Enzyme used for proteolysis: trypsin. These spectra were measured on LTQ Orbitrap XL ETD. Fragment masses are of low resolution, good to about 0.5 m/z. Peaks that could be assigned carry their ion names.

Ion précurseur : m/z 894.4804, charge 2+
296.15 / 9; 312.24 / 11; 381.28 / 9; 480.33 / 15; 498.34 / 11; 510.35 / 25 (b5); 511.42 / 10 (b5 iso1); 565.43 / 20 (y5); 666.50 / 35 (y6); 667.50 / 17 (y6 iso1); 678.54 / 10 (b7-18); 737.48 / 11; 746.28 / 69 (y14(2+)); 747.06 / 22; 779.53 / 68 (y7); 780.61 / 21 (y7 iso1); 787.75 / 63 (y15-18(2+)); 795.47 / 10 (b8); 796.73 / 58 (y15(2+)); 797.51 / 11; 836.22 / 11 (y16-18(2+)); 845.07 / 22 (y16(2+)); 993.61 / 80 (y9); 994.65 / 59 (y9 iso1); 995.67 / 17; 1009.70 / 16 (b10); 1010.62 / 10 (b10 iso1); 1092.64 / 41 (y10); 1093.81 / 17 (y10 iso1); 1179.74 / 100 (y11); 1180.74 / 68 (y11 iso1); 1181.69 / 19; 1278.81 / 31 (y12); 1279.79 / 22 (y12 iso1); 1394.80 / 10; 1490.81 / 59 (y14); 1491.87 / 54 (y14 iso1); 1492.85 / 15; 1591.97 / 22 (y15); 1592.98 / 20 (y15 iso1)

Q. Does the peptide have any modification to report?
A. No modification to report.

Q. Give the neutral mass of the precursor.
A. 1786.946 Da, i.e. (m/z − 1.00728) × 2.

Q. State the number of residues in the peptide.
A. 17 residues.

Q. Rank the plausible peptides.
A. VPTPDVSVVDLTFTAAR
Match probability: 99%

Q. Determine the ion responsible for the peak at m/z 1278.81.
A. It is y12 at m/z 1278.81: the last 12 residues (VSVVDLTFTAAR), charge 1+.